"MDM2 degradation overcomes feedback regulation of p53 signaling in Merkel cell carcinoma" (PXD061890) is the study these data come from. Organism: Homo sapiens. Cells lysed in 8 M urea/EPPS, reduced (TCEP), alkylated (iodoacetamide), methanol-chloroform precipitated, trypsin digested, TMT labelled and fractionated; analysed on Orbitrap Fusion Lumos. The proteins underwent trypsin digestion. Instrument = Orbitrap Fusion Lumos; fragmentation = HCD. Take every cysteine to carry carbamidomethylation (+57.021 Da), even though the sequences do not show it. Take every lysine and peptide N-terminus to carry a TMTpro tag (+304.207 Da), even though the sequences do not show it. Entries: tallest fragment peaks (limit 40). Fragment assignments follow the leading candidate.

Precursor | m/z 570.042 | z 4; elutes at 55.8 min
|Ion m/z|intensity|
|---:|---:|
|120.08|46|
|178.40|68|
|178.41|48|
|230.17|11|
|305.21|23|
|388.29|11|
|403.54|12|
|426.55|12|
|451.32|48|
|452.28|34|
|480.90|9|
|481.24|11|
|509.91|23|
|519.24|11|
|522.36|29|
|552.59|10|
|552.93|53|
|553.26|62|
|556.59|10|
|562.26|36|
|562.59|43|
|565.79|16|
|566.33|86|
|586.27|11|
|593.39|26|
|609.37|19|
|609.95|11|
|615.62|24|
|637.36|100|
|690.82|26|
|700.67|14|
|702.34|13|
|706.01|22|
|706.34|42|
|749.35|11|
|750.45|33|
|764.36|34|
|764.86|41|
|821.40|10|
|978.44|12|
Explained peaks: 120.08 (imm(F)); 305.21 (cleaved tag); 451.32 (y1); 452.28 (b1); 522.36 (y2); 565.79 (precursor-NH3(4+)); 566.33 (b2); 593.39 (y3); 609.37 (a3); 637.36 (b3); 690.82 (y10(2+)); 750.45 (b4); 764.36 (y11(2+)); 764.86 (y11(2+) 13C)
Likeliest peptide: FNALFAQGNYSEAAK with a calcium ion in place of two protons (+37.947 Da); the site is not settled (good)
Protein: Clathrin heavy chain 1 (CLTC, Q00610); Neutral mass: 2276.139 Da